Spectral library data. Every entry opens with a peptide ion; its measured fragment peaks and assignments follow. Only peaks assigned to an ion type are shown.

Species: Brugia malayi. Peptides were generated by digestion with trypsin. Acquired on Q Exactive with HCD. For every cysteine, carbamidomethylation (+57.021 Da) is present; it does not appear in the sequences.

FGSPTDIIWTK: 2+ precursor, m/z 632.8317
120.081 100 Imm-F
129.102 16 y1-H2O
130.086 10 y1-NH3
147.112 15 y1
157.097 10 internal SP-CO
159.091 13 Imm-W
171.112 14 internal PT-CO
177.102 14 a2
181.096 12 internal PT-H2O
185.091 12 internal SP
199.107 10 internal PT
201.122 14 internal DI-CO
205.096 27 b2
217.081 8 internal TD
229.117 10 internal DI
248.159 13 y2
296.123 8 internal PTD-H2O
314.133 18 internal PTD
427.217 11 internal PTDI
434.238 18 y3
487.270 17 y8++
521.780 32 y9-H2O++
876.479 9 y7
973.531 15 y8
Estimated confidence: firm